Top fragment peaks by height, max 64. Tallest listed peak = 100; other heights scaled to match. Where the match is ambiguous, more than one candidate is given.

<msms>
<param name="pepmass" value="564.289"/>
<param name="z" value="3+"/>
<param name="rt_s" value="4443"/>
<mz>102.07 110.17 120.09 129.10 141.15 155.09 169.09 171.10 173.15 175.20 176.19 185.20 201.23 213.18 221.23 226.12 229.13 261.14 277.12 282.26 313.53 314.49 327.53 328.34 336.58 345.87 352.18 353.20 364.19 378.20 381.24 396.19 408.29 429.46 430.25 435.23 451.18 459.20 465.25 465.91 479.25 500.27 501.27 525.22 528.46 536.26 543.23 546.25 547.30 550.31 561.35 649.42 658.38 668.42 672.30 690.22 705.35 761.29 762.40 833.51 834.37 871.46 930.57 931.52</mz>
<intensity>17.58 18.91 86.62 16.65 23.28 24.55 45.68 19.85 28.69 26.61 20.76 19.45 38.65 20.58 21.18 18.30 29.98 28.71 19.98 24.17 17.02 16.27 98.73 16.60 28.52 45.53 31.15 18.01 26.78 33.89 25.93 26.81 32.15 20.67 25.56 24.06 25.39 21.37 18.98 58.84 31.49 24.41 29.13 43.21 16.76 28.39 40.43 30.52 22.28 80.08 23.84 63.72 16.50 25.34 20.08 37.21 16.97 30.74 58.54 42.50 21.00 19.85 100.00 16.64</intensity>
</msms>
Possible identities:
1) [Delta:H(2)C(2)]-AGATSEM[Oxidation]APALVAAFGGK - fairly confident
Theoretical neutral mass: 1689.8396 Da; Intensity explained: 46%; Observed mass: 1689.845 Da; Stretches of unproven order: A1-G2, T4-E6, G16-K18
Fragment ions: immonium F (120.09), y1-H2O (129.10), b2 (155.09), b3 (226.12), y3 (261.14), b5-H2O (396.19), y4 (408.29), b10²⁺ (465.25), y10²⁺ (465.91), y5 (479.25), y11²⁺ (501.27), b6-H2O (525.22), b6 (543.23), y6 (550.31), y7 (649.42), b7-H2O (672.30), b7 (690.22), b8 (761.29), y8 (762.40), y9 (833.51), y9+i (834.37), y10 (930.57), y10+i (931.52)

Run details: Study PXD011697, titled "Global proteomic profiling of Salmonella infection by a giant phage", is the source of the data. The specimen is from Salmonella phage SPN3US. Experimental condition: material: cells; medium: M9CA medium with glucose. Digestion of the proteins employed trypsin. Spectrometer: Orbitrap Fusion Lumos. MS2 resolution: low (0.5 m/z tolerance).